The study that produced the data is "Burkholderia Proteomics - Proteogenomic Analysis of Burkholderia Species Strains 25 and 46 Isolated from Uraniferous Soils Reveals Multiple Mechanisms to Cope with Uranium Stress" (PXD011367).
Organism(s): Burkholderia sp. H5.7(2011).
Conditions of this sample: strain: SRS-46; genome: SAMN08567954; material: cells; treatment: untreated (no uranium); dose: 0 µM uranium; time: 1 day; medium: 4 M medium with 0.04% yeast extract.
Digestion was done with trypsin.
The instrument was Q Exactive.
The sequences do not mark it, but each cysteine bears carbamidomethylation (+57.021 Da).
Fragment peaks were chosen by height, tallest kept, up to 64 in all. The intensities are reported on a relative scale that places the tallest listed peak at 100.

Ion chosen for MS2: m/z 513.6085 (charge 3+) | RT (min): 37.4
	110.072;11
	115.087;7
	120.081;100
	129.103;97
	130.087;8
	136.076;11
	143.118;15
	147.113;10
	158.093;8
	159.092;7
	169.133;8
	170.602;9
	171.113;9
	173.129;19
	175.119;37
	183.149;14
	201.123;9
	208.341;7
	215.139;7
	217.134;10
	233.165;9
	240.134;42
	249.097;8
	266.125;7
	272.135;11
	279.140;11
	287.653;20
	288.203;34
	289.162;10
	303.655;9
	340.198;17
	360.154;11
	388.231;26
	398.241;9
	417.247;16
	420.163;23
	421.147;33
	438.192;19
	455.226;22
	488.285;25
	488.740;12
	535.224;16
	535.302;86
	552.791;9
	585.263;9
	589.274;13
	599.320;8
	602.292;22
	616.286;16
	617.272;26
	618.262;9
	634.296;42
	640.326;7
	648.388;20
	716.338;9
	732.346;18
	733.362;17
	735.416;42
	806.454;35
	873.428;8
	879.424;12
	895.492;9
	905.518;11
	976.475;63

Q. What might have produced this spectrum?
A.
- QHGDPVVASIFVNR - 0.99

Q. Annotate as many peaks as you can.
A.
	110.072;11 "imm H"
	115.087;7 "?"
	120.081;100 "imm F"
	129.103;97 "?"
	130.087;8 "?"
	136.076;11 "?"
	143.118;15 "internal VA-CO"
	147.113;10 "?"
	158.093;8 "y1-NH3"
	159.092;7 "?"
	169.133;8 "?"
	170.602;9 "?"
	171.113;9 "internal VA"
	173.129;19 "internal SI-CO"
	175.119;37 "y1"
	183.149;14 "?"
	201.123;9 "internal SI"
	208.341;7 "?"
	215.139;7 "?"
	217.134;10 "?"
	233.165;9 "?"
	240.134;42 "?"
	249.097;8 "b2-NH3"
	266.125;7 "b2"
	272.135;11 "y2-NH3"
	279.140;11 "?"
	287.653;20 "?"
	288.203;34 "?"
	289.162;10 "y2"
	303.655;9 "?"
	340.198;17 "?"
	360.154;11 "?"
	388.231;26 "y3"
	398.241;9 "?"
	417.247;16 "?"
	420.163;23 "b4-H2O"
	421.147;33 "b4-NH3"
	438.192;19 "?"
	455.226;22 "?"
	488.285;25 "?"
	488.740;12 "?"
	535.224;16 "b5"
	535.302;86 "y4"
	552.791;9 "?"
	585.263;9 "?"
	589.274;13 "?"
	599.320;8 "?"
	602.292;22 "?"
	616.286;16 "b6-H2O"
	617.272;26 "b6-NH3"
	618.262;9 "?"
	634.296;42 "b6"
	640.326;7 "?"
	648.388;20 "y5"
	716.338;9 "b7-NH3"
	732.346;18 "?"
	733.362;17 "b7"
	735.416;42 "y6"
	806.454;35 "y7"
	873.428;8 "b9-H2O"
	879.424;12 "?"
	895.492;9 "?"
	905.518;11 "y8"
	976.475;63 "?"

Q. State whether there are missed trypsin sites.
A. No missed sites.

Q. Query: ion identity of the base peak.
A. Ion: imm F. m/z: 120.081. Corresponds to the immonium ion of phenylalanine.

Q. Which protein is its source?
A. Pantothenate synthetase (panC, A0AA88Z527, Burkholderia cepacia), residues 42 to 55 (other genes whose proteins hold it: 1).